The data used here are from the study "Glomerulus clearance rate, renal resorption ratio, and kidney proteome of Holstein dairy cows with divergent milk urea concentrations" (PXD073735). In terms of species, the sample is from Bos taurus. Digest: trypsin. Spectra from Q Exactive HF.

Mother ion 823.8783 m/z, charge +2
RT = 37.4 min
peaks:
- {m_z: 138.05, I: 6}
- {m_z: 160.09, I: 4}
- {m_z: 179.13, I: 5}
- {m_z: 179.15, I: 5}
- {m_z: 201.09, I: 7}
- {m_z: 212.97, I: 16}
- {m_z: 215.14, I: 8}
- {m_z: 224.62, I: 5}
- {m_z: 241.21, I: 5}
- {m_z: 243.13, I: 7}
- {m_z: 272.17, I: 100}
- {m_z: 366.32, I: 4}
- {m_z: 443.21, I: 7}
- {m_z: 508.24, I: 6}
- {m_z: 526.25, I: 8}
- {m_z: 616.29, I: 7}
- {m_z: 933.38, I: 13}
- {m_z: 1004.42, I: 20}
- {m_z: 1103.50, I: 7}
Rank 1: ELAETVASDDGTADPR (high)
Modifications: none
Chemical formula: C66H107N19O30
Precursor error: -0.7 ppm
Backbone bonds with an ion: 7 of 15
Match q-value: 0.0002
Taxon: Bos taurus
Neutral mass: 1645.742 Da
Residues the ladder does not order: E1-L2, A3-E4, S8-D10, G11-D14, P15-R16
Annotation: 201.09 = internal AE; 215.14 = a2; 243.13 = b2; 272.17 = y2; 443.21 = b4; 526.25 = b5-18; 616.29 = y6; 933.38 = y9; 1004.42 = y10; 1103.50 = y11